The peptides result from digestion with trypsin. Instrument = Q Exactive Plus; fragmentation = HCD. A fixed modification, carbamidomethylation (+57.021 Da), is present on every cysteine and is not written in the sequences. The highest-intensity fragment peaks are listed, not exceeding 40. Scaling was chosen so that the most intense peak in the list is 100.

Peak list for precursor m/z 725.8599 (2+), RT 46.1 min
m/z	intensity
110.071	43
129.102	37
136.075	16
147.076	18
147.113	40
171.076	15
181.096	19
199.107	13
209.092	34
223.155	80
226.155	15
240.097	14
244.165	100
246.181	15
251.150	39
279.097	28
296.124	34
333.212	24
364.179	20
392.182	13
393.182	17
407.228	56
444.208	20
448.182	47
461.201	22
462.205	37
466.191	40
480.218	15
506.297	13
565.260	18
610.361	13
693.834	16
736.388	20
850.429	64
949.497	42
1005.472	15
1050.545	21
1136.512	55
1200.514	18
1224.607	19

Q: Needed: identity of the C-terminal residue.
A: K (lysine).

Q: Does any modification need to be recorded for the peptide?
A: None to report.

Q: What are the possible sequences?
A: EPSSTVNTEVYPK, very strong

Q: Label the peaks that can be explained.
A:
129.102: y1-H2O
136.075: Imm-Y
147.113: y1
199.107: a2
209.092: b2-H2O
226.155: y2-H2O
244.165: y2
296.124: b3-H2O
392.182: internal EVY
407.228: y3
444.208: internal VNTE
506.297: y4
736.388: y6
850.429: y7
949.497: y8
1050.545: y9
1224.607: y11

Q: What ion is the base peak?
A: What appears at m/z 244.165 is y2, namely the last 2 residues (PK), charge 1+.

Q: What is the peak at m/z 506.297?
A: Peak m/z 506.297 -> y4: the last 4 residues (VYPK), charge 1+.

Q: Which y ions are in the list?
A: y1, y2, y3, y4, y6, y7, y8, y9 and y11.